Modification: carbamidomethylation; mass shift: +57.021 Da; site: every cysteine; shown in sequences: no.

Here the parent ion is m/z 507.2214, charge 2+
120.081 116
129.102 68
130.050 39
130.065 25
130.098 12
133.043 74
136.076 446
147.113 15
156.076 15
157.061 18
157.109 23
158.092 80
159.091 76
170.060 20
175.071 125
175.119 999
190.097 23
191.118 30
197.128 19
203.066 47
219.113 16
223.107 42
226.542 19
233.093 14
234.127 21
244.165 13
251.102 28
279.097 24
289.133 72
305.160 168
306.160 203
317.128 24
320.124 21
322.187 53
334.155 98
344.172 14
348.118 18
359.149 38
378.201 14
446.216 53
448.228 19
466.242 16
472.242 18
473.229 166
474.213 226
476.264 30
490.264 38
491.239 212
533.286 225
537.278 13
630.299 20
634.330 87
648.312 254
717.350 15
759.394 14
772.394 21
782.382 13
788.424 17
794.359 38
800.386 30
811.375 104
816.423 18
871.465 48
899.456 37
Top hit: DSYDGGLMR
Reliability: 0.99
Calculated monoisotopic mass: 1012.4284 Da
Precursor mass error: -0.1 ppm
Explained intensity: 56%
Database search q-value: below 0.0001
Protein: ABC-type sugar transport system, periplasmic component (Ferpe_1216, H9UCR1)
Taxon: Fervidobacterium pennivorans
Observed mass: 1012.428 Da
Cleavage: one end was not made by the enzyme
Peak identities:
175.119: y1
306.160: y2
476.264: y4
533.286: y5
648.312: y6
811.375: y7
203.066: b2
157.109: y1-H2O
158.092: y1-NH3
289.133: y2-NH3
630.299: y6-H2O
348.118: b3-H2O
175.071: a2
223.107: SY-CO internal
233.093: SY-H2O internal
251.102: SY internal
279.097: YD internal
136.076: Y immonium

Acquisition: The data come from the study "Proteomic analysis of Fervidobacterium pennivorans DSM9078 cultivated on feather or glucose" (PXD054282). In terms of species, the sample is from Fervidobacterium pennivorans DSM 9078. Sample conditions: strain: DSM 9078; genome: CP003260. Protease used: trypsin. Instrument | Orbitrap Exploris 480.